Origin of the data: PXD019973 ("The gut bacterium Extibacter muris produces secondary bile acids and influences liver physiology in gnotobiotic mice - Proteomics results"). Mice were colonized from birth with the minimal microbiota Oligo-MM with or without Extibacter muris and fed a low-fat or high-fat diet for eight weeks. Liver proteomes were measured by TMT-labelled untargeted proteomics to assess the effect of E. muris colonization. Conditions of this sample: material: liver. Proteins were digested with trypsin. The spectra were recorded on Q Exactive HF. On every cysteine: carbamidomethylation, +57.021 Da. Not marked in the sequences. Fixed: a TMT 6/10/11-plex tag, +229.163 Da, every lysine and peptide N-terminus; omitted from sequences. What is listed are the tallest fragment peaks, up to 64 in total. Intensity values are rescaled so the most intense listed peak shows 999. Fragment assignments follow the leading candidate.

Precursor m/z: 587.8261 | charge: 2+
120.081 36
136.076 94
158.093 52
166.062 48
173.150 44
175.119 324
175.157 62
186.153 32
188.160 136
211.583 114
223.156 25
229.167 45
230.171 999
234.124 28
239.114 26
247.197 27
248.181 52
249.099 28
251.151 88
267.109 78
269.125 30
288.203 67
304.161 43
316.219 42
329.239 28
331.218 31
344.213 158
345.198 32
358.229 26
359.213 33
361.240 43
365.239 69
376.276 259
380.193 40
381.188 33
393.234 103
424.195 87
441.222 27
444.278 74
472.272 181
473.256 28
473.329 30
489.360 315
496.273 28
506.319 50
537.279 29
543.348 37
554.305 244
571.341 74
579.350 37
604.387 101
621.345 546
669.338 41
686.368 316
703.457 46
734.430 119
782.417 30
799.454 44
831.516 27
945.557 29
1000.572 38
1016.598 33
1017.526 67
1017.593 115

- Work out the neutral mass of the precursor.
  1173.638 Da [(m/z − 1.00728) × 2].

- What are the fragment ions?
  175.119 (y1) | 304.161 (y2) | 441.222 (y3) | 554.305 (y4) | 669.338 (y5) | 782.417 (y6) | 393.234 (b1) | 506.319 (b2) | 621.345 (b3) | 734.430 (b4) | 158.093 (y1-17) | 424.195 (y3-17) | 537.279 (y4-17) | 365.239 (a1) | 380.193 (IHE internal) | 136.076 (Y immonium) | 230.171 (tag ion)

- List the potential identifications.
  YLDIHER
Probability: 99%

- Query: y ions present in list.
  y1, y2, y3, y4, y5 and y6.